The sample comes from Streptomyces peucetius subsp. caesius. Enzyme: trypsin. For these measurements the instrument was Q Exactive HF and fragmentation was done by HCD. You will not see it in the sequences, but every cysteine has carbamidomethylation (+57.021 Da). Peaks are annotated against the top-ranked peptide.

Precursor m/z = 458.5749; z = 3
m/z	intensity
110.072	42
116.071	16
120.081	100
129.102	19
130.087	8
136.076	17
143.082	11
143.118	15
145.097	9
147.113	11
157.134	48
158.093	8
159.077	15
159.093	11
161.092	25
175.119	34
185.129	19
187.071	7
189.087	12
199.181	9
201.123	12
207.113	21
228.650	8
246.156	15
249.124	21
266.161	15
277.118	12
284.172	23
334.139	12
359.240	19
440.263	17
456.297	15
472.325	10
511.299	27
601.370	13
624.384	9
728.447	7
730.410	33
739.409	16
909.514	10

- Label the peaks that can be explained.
  110.072,immonium H
120.081,immonium F
129.102,y1-18
130.087,y1-17
147.113,y1
161.092,a2
189.087,b2
266.161,y2-18
284.172,y2
334.139,internal FEG
440.263,y4
511.299,y5
624.384,y6
739.409,y7
909.514,y9

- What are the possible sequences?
  TSFEGIDIAGVHK
Assignment confidence: 99%